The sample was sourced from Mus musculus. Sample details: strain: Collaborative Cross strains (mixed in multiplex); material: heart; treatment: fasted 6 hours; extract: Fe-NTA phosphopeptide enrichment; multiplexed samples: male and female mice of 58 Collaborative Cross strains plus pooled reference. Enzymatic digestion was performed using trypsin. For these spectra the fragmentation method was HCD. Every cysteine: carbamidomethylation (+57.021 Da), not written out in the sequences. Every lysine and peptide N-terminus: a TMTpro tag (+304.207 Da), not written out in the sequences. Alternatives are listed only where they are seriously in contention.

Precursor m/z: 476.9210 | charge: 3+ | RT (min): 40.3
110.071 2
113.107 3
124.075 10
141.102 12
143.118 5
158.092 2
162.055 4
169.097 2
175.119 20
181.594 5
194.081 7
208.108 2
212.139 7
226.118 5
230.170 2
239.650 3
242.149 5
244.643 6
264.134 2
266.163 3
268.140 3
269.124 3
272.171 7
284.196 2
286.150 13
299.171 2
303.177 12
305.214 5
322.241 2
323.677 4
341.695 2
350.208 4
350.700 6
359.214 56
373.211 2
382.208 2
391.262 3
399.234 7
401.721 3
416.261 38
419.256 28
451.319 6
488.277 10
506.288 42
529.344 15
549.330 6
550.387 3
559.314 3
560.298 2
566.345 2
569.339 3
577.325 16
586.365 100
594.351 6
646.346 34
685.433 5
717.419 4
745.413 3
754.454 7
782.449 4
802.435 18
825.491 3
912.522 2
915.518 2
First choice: NSAS[Phospho]VGIIQR, high, 99%
Modifications: phosphorylation on S4 | Calculated monoisotopic mass: 1427.7458 Da | Error: -3.3 ppm | Matched intensity: 67% | Cleavages seen: 9 of 9 | Organism: Mus musculus | Order not fixed by the main ion series: none
Explained peaks:
175.12	y1
303.18	y2
416.26	y3
529.34	y4
586.37	y5
685.43	y6
419.26	b1
506.29	b2
577.33	b3
158.09	y1-NH3
286.15	y2-NH3
399.23	y3-NH3
569.34	y5-NH3
754.45	y7-H3PO4
825.49	y8-H3PO4
912.52	y9-H3PO4
488.28	b2-H2O
559.31	b3-H2O
560.30	b3-NH3
646.35	b4-H3PO4
745.41	b5-H3PO4
802.44	b6-H3PO4
915.52	b7-H3PO4
391.26	a1
549.33	a3
242.15	int(IQ)
284.20	int(GII)
305.21	whole tag